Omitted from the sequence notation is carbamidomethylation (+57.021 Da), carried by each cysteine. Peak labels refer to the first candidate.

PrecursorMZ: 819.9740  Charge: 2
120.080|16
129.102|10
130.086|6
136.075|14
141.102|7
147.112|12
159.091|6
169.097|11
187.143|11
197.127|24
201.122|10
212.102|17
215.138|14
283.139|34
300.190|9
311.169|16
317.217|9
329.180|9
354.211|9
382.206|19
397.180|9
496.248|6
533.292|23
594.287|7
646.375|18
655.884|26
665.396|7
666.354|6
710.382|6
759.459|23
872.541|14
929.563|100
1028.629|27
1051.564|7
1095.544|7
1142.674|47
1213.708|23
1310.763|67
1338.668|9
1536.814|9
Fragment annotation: 129.102: y1-H2O | 130.086: y1-NH3 | 141.102: internal PA-CO | 147.112: y1 | 169.097: internal PA | 187.143: a2 | 197.127: b2-H2O | 201.122: internal LS | 212.102: internal NP | 215.138: b2 | 283.139: internal NPA | 300.190: y3-NH3 | 311.169: b3-H2O | 317.217: y3 | 329.180: b3 | 382.206: internal PANV | 397.180: internal NPAN | 533.292: y5 | 594.287: b6-NH3 | 646.375: y6 | 655.884: y13 2+ | 710.382: b7 | 759.459: y7 | 872.541: y8 | 929.563: y9 | 1028.629: y10 | 1142.674: y11 | 1213.708: y12 | 1310.763: y13
Peptide matches: {"LTNPANVGLLLSEGIK": 0.99}
Modifications: none | Elemental formula: C73H127N19O23 | Matched intensity: 87% | Bonds covered: 12 of 15 | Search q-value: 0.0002 | Precursor neutral mass: 1637.933 Da | Order taken from the database: L1-T2, S12-E13, G14-I15

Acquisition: The sample was taken from Actinia fragacea. Conditions of this sample: extract: SDT buffer protein extract, trypsin digest. The enzyme used for digestion was trypsin. Measurements were performed with Q Exactive HF as the instrument.